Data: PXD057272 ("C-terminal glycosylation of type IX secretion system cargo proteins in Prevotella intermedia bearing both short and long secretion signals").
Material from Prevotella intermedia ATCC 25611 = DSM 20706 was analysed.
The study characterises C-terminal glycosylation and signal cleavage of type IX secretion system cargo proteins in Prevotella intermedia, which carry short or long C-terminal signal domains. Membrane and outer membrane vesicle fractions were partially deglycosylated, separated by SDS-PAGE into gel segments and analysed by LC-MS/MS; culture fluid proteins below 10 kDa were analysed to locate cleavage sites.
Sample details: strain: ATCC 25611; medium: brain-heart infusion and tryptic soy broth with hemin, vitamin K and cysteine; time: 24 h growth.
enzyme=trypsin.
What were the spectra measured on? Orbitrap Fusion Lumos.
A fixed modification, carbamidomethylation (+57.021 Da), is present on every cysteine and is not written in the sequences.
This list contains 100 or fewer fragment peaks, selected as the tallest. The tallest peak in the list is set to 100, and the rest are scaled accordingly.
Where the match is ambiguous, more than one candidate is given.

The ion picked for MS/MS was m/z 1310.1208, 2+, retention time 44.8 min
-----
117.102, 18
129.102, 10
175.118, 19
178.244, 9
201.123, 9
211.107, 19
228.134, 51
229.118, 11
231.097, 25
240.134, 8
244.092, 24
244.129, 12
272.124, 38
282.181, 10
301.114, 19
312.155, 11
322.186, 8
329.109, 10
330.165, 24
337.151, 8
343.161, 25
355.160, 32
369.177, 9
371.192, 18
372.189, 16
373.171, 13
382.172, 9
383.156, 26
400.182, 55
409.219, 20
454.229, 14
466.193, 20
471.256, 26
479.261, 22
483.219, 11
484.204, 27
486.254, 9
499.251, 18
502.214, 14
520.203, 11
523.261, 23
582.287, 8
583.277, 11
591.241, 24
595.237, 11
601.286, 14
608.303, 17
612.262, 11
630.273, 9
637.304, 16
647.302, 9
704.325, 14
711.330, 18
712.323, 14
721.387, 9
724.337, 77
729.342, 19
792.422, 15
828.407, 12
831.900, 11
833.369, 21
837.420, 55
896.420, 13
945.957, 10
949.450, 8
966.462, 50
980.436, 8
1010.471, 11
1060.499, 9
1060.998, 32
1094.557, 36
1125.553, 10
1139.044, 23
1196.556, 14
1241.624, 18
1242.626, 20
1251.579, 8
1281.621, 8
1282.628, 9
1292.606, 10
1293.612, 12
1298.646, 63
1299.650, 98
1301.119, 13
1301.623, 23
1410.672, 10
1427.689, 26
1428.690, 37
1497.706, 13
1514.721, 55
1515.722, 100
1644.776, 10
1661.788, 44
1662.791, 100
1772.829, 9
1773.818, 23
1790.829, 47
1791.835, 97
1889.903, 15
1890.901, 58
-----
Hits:
1. VQDGVTEVEFSEGFKEISNNSFR isolated at M+1 (highly likely)
Chemical formula: C114H172N30O41 | Neutral mass: 2618.227 Da (M+1 peak) | Order not fixed by the main ion series: V1-Q2, T6-E7
Fragment annotation: 175.118 = y1 | 201.123 = internal VT | 211.107 = b2-NH3 | 228.134 = b2 | 229.118 = internal EV | 231.097 = internal TE | 244.092 = internal QD | 272.124 = internal DGV | 301.114 = internal QDG | 312.155 = internal VTE-H2O | 322.186 = y2 | 330.165 = internal VTE | 343.161 = b3 | 372.189 = a4 | 373.171 = internal DGVT | 382.172 = b4-H2O | 383.156 = b4-NH3 | 400.182 = b4 | 409.219 = y3 | 471.256 = a5 | 499.251 = b5 | 523.261 = y4 | 582.287 = b6-H2O | 583.277 = b6-NH3 | 637.304 = y5 | 711.330 = b7-H2O | 724.337 = y6 | 729.342 = b7 | 828.407 = b8 | 837.420 = y7 | 966.462 = y8 | 1060.499 = y18++ | 1060.998 = y18++ isotope | 1094.557 = y9 | 1241.624 = y10 | 1242.626 = y10 isotope | 1251.579 = y22-NH3++ | 1281.621 = y11-NH3 | 1282.628 = y11-NH3 isotope | 1298.646 = y11 | 1299.650 = y11 isotope | 1410.672 = y12-NH3 | 1427.689 = y12 | 1428.690 = y12 isotope | 1497.706 = y13-NH3 | 1514.721 = y13 | 1515.722 = y13 isotope | 1644.776 = y14-NH3 | 1661.788 = y14 | 1662.791 = y14 isotope | 1772.829 = y15-H2O | 1773.818 = y15-NH3 | 1790.829 = y15 | 1791.835 = y15 isotope | 1889.903 = y16 | 1890.901 = y16 isotope